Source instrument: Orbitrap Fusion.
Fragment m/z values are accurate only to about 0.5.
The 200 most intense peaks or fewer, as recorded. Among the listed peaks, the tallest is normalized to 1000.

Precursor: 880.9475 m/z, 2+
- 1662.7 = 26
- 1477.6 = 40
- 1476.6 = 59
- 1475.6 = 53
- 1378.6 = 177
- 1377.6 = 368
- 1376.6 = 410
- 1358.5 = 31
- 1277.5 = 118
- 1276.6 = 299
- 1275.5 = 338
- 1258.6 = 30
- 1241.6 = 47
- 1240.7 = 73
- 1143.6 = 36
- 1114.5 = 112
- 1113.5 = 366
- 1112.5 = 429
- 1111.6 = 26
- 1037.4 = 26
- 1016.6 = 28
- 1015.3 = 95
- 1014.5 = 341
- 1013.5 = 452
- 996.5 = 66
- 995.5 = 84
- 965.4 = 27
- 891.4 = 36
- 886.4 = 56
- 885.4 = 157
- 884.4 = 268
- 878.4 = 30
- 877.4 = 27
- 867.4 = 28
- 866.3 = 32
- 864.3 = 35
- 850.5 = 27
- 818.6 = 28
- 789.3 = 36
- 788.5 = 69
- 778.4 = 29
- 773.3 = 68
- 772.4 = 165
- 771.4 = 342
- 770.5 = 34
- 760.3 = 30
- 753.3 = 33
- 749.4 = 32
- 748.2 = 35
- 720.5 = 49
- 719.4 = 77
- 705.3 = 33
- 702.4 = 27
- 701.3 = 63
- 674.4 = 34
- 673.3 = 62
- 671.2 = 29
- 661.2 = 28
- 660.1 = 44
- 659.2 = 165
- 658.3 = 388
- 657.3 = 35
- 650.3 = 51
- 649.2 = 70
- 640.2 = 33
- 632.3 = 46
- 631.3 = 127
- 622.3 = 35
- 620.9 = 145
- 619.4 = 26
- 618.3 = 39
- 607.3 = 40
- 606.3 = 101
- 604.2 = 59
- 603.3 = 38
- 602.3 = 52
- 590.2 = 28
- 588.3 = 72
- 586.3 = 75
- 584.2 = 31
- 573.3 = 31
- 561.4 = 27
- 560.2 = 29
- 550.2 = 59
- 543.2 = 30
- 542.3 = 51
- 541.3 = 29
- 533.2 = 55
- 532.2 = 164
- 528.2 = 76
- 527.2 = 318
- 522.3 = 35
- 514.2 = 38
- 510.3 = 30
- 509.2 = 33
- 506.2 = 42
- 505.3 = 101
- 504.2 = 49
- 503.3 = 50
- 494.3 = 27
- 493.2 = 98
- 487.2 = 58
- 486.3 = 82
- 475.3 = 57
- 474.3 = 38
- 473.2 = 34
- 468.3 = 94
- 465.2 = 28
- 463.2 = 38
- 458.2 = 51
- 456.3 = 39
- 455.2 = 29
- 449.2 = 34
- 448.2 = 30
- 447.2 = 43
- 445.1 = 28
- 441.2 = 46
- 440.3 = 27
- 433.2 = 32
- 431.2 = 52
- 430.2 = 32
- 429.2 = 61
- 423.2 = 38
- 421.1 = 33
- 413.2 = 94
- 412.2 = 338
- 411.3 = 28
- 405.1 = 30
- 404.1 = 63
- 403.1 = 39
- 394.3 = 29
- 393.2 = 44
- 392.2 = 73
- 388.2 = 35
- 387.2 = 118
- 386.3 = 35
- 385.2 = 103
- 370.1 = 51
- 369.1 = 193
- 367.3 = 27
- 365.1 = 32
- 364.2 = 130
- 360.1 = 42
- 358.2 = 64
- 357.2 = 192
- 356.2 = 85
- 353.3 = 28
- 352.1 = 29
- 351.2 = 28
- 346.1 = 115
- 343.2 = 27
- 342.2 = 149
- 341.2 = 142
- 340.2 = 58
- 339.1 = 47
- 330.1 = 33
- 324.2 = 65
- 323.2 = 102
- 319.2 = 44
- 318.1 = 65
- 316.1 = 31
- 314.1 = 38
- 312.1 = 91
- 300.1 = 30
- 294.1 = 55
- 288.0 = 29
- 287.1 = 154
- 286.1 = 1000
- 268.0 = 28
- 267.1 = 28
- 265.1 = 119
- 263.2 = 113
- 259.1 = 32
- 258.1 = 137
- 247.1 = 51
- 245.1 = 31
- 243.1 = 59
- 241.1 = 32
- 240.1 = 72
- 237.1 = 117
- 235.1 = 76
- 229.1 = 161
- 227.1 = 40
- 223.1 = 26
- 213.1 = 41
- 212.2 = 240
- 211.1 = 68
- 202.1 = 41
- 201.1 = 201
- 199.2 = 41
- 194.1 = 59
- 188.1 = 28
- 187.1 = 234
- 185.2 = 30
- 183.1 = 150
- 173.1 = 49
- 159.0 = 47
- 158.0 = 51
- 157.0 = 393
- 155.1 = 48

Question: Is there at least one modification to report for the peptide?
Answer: Yes, the peptide bears a heavy SILAC label on K16.

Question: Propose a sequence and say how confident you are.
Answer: VGEVTYVELLMDAEGK[+8.0142]
Certainty: 99%

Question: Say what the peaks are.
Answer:
y(1)	155.1
b(2)	157.0
y(2)-H2O	194.1
y(2)	212.2
a(3)	258.1
b(3)	286.1
y(3)-H2O	323.2
y(3)	341.2
a(4)	357.2
b(4)	385.2
b(4) M+1	386.3
y(4)	412.2
y(4) M+1	413.2
a(5)	458.2
b(5)-H2O	468.3
b(5)	486.3
y(5)-H2O	509.2
y(5)	527.2
y(5) M+1	528.2
b(6)-H2O	631.3
b(6)-H2O M+1	632.3
y(6)-H2O	640.2
b(6)	649.2
y(6)	658.3
y(6) M+1	659.2
y(7)-H2O	753.3
y(7)	771.4
y(7) M+1	772.4
b(8)	877.4
y(8)	884.4
y(8) M+1	885.4
y(9)-H2O	995.5
y(9)	1013.5
y(9) M+1	1014.5
y(10)	1112.5
y(10) M+1	1113.5
y(11)-NH3	1258.6
y(11)	1275.5
y(11) M+1	1276.6
y(12)	1376.6
y(12) M+1	1377.6

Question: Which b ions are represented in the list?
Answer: b2, b3, b4, b5, b6 and b8.

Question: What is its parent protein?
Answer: Heterogeneous nuclear ribonucleoprotein M (HNRNPM, P52272), residues 95 to 110.

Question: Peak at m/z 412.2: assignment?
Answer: The ion at m/z 412.2 is y(4), corresponding to the last 4 residues (AEGK), charge 1+.

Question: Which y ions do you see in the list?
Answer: y1, y2, y3, y4, y5, y6, y7, y8, y9, y10, y11 and y12.